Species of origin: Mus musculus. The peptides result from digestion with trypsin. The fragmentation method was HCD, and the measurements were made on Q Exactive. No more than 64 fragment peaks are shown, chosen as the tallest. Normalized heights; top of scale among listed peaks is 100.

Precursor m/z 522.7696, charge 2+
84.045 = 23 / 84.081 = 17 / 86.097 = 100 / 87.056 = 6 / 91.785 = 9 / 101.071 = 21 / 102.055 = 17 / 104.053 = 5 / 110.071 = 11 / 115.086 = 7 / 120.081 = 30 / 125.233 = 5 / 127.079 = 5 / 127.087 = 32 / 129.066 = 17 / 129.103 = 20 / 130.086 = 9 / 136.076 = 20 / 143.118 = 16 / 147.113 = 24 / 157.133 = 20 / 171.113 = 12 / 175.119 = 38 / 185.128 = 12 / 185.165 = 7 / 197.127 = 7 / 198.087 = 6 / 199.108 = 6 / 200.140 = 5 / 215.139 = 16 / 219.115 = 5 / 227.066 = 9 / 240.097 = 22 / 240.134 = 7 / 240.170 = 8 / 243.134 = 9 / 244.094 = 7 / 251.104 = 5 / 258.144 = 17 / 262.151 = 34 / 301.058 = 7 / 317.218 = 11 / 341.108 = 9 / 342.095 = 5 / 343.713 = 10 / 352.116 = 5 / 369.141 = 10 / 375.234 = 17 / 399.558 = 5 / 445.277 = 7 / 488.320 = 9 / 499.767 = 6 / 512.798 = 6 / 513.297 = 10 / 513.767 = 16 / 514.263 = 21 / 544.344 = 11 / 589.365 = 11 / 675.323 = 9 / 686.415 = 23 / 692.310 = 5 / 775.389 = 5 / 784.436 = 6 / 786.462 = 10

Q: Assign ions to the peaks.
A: 175.119 y1 +R | 262.151 y2 +S | 375.234 y3 +I | 488.320 y4 +L | 589.365 y5 +T | 686.415 y6 +P | 343.713 y6^2 | 244.094 b2 +QD | 227.066 b2-17 | 341.108 b3-18 | 342.095 b3-17 | 101.071 a1 | 513.767 precursor-18^2 | 84.045 imm(Q-17) | 86.097 imm(L/I)

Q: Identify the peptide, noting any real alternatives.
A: QDDPTLISR [99%]

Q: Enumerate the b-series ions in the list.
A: b2.

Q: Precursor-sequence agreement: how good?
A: Calculation gives m/z 522.7696, hence an error of -0.1 ppm.